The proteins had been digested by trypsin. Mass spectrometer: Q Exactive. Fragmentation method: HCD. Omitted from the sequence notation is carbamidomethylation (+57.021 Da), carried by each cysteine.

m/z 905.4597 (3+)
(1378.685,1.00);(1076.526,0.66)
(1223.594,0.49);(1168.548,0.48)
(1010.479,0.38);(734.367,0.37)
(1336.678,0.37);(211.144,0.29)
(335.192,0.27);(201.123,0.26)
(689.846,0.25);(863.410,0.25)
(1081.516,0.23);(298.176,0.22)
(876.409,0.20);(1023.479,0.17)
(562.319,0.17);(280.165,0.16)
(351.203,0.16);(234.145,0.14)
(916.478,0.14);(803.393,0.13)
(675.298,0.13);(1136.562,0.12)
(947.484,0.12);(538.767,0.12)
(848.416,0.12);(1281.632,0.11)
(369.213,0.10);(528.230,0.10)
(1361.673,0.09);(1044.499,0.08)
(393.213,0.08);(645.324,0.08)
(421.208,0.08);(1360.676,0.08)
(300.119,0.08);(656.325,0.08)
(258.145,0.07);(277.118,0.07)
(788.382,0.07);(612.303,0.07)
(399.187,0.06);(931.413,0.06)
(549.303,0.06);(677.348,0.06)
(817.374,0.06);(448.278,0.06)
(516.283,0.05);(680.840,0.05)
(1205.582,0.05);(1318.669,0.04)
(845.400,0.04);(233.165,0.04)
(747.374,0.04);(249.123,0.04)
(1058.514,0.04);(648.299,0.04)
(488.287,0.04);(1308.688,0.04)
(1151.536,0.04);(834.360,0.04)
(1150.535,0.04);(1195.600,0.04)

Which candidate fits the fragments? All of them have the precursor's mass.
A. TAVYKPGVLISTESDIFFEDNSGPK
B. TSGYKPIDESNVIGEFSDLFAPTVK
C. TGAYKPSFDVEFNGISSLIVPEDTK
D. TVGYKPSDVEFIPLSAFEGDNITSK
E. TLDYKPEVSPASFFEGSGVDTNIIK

D fits best. Matched b and y ions stand at 1 for A, 0 for B, 0 for C, 24 for D and 0 for E.

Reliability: 0.99
Ions assigned:
b(2): 201.12
internal IP: 211.14
y(2): 234.15
internal EF-CO: 249.12
b(3): 258.15
internal EF: 277.12
internal PLS-H2O: 280.17
internal PLS: 298.18
internal PSD: 300.12
y(3): 335.19
internal PLSA: 369.21
a(4): 393.21
internal PSDV: 399.19
b(4): 421.21
y(4): 448.28
internal PLSAF: 516.28
internal PSDVE: 528.23
b(10)^2: 538.77
b(5): 549.30
y(5): 562.32
b(11)^2: 612.30
internal PLSAFE: 645.32
internal PSDVEF: 675.30
y(6): 677.35
y(13)-H2O^2: 680.84
y(13)^2: 689.85
y(7): 734.37
y(8)-H2O: 845.40
b(8): 848.42
y(8): 863.41
b(9): 947.48
y(9): 1010.48
b(10)-H2O: 1058.51
b(10): 1076.53
y(10): 1081.52
y(11)-H2O: 1150.54
y(11)-H2O 13C: 1151.54
y(11): 1168.55
a(11): 1195.60
b(11)-H2O: 1205.58
b(11): 1223.59
y(12): 1281.63
a(12): 1308.69
b(12)-H2O: 1318.67
b(12): 1336.68
y(13)-H2O: 1360.68
y(13)-H2O 13C: 1361.67
y(13): 1378.69